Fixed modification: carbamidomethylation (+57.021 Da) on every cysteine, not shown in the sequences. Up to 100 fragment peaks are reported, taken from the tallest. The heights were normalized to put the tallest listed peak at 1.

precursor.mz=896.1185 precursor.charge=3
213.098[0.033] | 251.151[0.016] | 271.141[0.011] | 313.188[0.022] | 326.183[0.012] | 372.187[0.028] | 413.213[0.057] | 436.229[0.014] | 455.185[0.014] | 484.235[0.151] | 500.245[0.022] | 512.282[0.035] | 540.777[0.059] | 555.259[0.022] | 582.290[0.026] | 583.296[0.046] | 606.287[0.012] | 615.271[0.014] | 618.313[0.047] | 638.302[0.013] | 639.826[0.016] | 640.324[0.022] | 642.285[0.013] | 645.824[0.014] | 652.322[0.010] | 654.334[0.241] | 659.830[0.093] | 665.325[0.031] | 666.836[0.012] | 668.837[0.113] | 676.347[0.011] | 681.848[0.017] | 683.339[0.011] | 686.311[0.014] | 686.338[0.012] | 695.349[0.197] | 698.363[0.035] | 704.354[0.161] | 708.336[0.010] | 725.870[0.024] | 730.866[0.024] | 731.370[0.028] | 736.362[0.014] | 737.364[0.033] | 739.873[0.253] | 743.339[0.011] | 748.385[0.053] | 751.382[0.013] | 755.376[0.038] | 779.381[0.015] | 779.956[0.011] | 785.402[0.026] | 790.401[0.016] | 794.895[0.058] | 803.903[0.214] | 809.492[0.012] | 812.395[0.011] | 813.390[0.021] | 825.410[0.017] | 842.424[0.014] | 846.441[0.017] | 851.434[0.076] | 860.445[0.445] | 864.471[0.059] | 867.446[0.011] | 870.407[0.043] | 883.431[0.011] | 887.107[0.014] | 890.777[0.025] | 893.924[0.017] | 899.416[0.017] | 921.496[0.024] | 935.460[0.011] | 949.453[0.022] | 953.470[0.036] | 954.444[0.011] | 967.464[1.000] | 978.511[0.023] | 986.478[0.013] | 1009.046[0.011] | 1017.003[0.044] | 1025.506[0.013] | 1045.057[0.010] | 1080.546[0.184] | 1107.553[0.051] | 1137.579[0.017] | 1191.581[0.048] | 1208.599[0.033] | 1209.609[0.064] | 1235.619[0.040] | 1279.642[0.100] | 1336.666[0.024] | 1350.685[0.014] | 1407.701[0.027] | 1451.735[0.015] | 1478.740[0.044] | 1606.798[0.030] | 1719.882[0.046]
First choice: HLGQFAPLGGEQTAAQLPGDWVSIGH [99%]
PTMs: none | Formula: C121H180N34O36 | Cleavages seen: 22 of 25 | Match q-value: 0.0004 | Neutral mass: 2685.334 Da
Explained peaks:
y2 +GH 213.098
y3 +I 326.183
y4 +S 413.213
y5 +V 512.282
y6 +W 698.363
y7 +D 813.390
y8 +G 870.407
y9 +P 967.464
y9++ 484.235
y10 +L 1080.546
y10++ 540.777
y11 +Q 1208.599
y12 +A 1279.642
y12++ 640.324
y13 +A 1350.685
y14 +T 1451.735
y15++ +Q 790.401
y17++ +GE 883.431
y20++ +PLG 1017.003
b2 +HL 251.151
b4 +GQ 436.229
b5 +F 583.296
b6 +A 654.334
b7 +P 751.382
b8 +L 864.471
b9 +G 921.496
b10 +G 978.511
b11 +E 1107.553
b12 +Q 1235.619
b12++ 618.313
b13 +T 1336.666
b13++ 668.837
b14 +A 1407.701
b14++ 704.354
b15 +A 1478.740
b15++ 739.873
b16 +Q 1606.798
b16++ 803.903
b17 +L 1719.882
b17++ 860.445
b22++ 1137.579
y9-H2O 949.453
y11-NH3 1191.581
y13-H2O++ 666.836
y24-H2O++ 1209.609
b13-H2O++ 659.830
b14-H2O++ 695.349
b15-H2O++ 730.866
b15-NH3++ 731.370
b16-H2O++ 794.895
b17-H2O++ 851.434
b20-NH3++ 986.478
AAQ internal 271.141
AQL internal 313.188
QTAA internal 372.187
PGDWV internal 555.259
PLGGEQ internal 582.290
PGDWVS internal 642.285

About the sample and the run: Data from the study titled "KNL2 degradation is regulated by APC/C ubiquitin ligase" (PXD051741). Sample organism: Arabidopsis thaliana. Proteins were proteolysed with trypsin. MS/MS acquired on maXis.